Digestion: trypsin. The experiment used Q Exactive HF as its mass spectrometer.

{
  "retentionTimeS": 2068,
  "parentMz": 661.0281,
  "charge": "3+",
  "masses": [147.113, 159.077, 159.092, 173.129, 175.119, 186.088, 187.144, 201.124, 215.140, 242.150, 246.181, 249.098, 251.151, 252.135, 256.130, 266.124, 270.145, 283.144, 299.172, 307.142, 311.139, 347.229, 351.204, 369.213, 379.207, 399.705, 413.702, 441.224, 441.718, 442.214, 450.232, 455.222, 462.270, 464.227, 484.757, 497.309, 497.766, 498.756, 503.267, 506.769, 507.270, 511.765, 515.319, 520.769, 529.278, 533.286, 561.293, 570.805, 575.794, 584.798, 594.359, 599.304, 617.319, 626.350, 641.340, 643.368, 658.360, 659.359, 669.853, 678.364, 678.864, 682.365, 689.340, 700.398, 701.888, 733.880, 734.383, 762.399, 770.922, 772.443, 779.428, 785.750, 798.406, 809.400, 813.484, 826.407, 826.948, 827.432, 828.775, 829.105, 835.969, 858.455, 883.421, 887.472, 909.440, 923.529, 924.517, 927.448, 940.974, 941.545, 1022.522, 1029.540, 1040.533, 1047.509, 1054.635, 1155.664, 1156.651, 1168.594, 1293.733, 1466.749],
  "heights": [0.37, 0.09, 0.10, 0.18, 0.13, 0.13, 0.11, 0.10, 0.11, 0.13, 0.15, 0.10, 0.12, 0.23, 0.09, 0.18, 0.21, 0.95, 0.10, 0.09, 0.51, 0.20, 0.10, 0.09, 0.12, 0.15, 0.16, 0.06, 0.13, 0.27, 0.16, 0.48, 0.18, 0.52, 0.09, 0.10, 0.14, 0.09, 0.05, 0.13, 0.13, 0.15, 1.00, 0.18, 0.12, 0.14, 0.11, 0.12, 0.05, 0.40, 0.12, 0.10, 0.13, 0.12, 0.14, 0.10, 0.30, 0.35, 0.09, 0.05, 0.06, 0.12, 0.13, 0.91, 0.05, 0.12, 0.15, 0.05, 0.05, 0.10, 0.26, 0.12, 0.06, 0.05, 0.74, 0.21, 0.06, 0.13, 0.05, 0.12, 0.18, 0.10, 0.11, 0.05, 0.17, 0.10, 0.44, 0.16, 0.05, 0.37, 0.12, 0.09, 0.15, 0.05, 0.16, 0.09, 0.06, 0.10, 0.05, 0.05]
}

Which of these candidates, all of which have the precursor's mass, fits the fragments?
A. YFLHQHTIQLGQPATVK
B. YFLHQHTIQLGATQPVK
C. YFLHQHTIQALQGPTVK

(A)

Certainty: high, 99%
Peaks accounted for:
515.319,y_5
283.144,a_2
700.398,y_7
813.484,y_8
464.227,b_7^2
311.139,b_2
455.222,b_7-H2O^2
924.517,y_9-NH3
584.798,b_9^2
941.545,y_9
147.113,y_1
779.428,y_14^2
252.135,internal PAT-H2O
270.145,internal PAT
826.407,b_6
347.229,y_3
835.969,y_15^2
266.124,internal HQ
520.769,b_8^2
462.270,y_9-H2O^2
909.440,b_7-H2O
1054.635,y_10
413.702,b_6^2
927.448,b_7
246.181,y_2
734.383,b_12^2 13C
1040.533,b_8
511.765,b_8-H2O^2
641.340,b_10^2
689.340,b_5
242.150,internal IQ
186.088,internal GQ
1022.522,b_8-H2O
733.880,b_12^2
251.151,internal LH
379.207,internal LHQ
626.350,y_6-NH3
187.144,internal TI-CO
215.140,internal TI
497.309,y_5-H2O
299.172,internal QLG
201.124,y_4-NH3^2
923.529,y_9-H2O
1168.594,b_9
369.213,internal PATV
1155.664,y_11
669.853,b_11^2
798.406,a_6
701.888,y_13-H2O^2
770.922,y_14-NH3^2
575.794,b_9-H2O^2
1466.749,b_12